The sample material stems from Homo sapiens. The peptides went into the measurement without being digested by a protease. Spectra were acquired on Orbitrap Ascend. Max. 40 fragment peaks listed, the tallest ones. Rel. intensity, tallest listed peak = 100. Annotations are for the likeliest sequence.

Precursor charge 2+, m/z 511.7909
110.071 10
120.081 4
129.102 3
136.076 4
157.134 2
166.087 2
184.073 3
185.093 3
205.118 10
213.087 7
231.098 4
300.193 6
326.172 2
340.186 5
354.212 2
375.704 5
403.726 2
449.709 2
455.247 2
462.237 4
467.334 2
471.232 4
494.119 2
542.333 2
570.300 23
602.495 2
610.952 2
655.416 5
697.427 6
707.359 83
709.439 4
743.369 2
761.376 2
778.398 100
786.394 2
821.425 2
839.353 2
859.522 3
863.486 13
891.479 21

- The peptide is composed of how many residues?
  Residues: 9.

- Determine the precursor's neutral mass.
  That works out to 1021.567 Da: (m/z − 1.00728) × 2.

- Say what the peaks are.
  471.23 b4+, 570.30 b5+, 707.36 b6+, 778.40 b7+, 891.48 b8+, 761.38 b7-NH3+, 863.49 a8+, 110.07 immonium H

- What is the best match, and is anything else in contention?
  * RQDAVHAIL	highly likely

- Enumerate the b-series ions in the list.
  b4, b5, b6, b7 and b8.

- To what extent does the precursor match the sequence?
  Against the calculated m/z of 511.7907, the error is +0.4 ppm.